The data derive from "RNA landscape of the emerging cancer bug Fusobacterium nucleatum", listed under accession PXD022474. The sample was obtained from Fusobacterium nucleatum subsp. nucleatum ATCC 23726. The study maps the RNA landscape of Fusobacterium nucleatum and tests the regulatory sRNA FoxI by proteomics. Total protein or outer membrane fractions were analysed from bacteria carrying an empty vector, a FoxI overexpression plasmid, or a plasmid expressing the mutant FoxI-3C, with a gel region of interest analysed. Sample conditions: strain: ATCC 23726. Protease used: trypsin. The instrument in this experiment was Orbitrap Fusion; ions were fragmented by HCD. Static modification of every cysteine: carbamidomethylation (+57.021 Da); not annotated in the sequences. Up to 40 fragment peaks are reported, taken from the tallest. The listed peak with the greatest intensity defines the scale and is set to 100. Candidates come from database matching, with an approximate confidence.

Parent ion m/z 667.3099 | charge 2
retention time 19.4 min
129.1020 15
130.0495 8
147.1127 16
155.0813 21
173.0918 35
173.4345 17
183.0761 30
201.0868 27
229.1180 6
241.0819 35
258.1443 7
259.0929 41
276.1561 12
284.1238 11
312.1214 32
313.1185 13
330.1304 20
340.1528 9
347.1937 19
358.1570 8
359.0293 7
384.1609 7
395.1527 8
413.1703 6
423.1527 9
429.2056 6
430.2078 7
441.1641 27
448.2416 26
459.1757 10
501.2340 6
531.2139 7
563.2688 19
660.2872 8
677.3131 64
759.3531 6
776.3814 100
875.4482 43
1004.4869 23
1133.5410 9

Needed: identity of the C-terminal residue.
Lysine, symbol K.

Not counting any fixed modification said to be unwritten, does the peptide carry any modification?
None to report.

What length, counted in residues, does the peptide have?
Length: 12 residues.

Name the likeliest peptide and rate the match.
EAEEVVNDTAEK
Match confidence: 0.99
Alternative assignments: none found

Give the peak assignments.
[(129.1020, "y1-H2O"), (147.1127, "y1"), (173.0918, "a2"), (183.0761, "b2-H2O"), (201.0868, "b2"), (229.1180, "internal EV"), (241.0819, "internal EE-H2O"), (258.1443, "y2-H2O"), (259.0929, "internal EE"), (276.1561, "y2"), (312.1214, "b3-H2O"), (330.1304, "b3"), (347.1937, "y3"), (441.1641, "b4-H2O"), (448.2416, "y4"), (459.1757, "b4"), (563.2688, "y5"), (660.2872, "y6-NH3"), (677.3131, "y6"), (759.3531, "y7-NH3"), (776.3814, "y7"), (875.4482, "y8"), (1004.4869, "y9"), (1133.5410, "y10")]

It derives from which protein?
Periplasmic binding protein (HMPREF0397_1258, D5RDH3), residues 28 to 39.

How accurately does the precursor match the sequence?
That is an error of +0.6 ppm, since the calculated m/z is 667.3095.

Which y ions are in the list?
y1, y2, y3, y4, y5, y6, y7, y8, y9 and y10.

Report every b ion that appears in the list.
b2, b3 and b4.